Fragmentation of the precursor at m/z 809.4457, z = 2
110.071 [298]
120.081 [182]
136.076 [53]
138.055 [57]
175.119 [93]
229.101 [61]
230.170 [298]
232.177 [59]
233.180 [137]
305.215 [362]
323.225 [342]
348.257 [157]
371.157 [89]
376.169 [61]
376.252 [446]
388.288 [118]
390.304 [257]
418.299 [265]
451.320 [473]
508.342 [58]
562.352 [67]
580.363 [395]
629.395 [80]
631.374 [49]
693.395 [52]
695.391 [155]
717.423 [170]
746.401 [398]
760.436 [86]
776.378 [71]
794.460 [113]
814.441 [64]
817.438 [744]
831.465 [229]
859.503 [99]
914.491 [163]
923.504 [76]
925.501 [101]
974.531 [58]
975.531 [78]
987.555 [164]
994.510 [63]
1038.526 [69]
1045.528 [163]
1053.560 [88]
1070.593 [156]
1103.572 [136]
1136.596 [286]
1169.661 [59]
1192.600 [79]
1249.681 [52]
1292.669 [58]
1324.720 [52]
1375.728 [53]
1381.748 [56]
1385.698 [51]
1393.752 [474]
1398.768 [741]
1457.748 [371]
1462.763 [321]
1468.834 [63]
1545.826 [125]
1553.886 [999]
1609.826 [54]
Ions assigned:
  451.320 y1
  580.363 y2
  305.215 tag ion
  1136.596 y7-CH4SO
  418.299 b1
  390.304 a1
  695.391 y3
  1103.572 b7-CH4SO
  794.460 y4
  925.501 y5
  859.503 b5-CH4SO
  1053.560 y6
  760.436 b4-CH4SO
  629.395 b3-CH4SO
  923.504 b5
  1038.526 b6
  562.352 y2-H2O
  974.531 b6-CH4SO
  693.395 b3
First choice: (tmtpro)-IM(ox)QMVDEK(tmtpro)
Confidence: 99%
Not ruled out: nothing close
Calculated monoisotopic mass: 1616.8763 Da; Error: +0.3 ppm; Intensity explained: 27%; Bond coverage: 7 of 7; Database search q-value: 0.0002

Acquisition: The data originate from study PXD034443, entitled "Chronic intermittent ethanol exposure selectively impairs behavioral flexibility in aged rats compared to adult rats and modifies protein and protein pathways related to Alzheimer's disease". The sample originates from Rattus norvegicus. Experimental condition: material: hippocampus; time: young adult (8 weeks old at start); tmt mix: ethanol gavage and water gavage rats; fraction: 1. Digestion: trypsin. The data come from Q Exactive HF.